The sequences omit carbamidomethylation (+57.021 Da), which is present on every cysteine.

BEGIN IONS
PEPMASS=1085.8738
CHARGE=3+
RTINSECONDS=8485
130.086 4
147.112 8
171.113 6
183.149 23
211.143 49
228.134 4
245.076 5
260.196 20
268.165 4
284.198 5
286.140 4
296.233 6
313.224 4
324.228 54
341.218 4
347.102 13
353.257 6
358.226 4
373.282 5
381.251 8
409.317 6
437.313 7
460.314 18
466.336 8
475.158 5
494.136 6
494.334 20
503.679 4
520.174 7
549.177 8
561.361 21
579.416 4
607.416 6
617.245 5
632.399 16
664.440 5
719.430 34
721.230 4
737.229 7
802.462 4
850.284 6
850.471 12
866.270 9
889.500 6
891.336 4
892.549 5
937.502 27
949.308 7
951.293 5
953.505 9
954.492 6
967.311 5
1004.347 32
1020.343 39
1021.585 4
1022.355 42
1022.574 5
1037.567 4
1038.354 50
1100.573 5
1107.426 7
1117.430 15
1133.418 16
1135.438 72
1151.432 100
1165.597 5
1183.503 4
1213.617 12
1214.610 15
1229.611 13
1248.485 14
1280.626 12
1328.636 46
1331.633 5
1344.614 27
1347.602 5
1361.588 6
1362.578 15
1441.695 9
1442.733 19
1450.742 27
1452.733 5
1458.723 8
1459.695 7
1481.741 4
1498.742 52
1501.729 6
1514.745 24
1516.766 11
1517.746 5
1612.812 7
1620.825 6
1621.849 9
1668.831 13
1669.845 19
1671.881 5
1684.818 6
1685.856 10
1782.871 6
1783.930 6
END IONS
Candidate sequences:
1. CGEM(ox)AGDETAIPLLLGLGLDEFSMSATSILK, probability 0.90
Calculated monoisotopic mass: 3254.5761 Da
Mass error: +7.2 ppm
Peptide ends: one end was not made by the enzyme
Annotation:
1151.432: b11
324.228: int. IPL
1498.742: y14
1038.354: b10
211.143: int. IP
1328.636: y12
1020.343: b10-H2O
719.430: y7
937.502: y9
183.149: int. IP-CO
561.361: y5
494.334: int. PLLLG
260.196: y2
1669.845: y16 isotope
460.314: y4
1133.418: b11-H2O
632.399: y6
1214.610: y11 isotope
1248.485: b12
347.102: b3
1668.831: y16
1213.617: y11
850.471: y8
866.270: b8
147.112: y1
437.313: int. IPLL
949.308: b9-H2O
737.229: b7
1361.588: b13
494.136: b4
607.416: int. PLLLGL
171.113: int. LG
284.198: int. LLG
373.282: y3
967.311: b9
245.076: int. DE
1481.741: y14-NH3
341.218: int. LGLG
228.134: int. GLG
130.086: y1-NH3
286.140: int. GLD

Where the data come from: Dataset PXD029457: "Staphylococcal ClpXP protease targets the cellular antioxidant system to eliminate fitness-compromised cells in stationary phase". Sample species: Staphylococcus aureus. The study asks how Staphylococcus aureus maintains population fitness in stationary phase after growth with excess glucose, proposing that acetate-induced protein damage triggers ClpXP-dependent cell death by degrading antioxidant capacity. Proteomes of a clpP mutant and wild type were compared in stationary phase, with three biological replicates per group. Digestion protease: trypsin. Mass spectrometer: Orbitrap Fusion Lumos.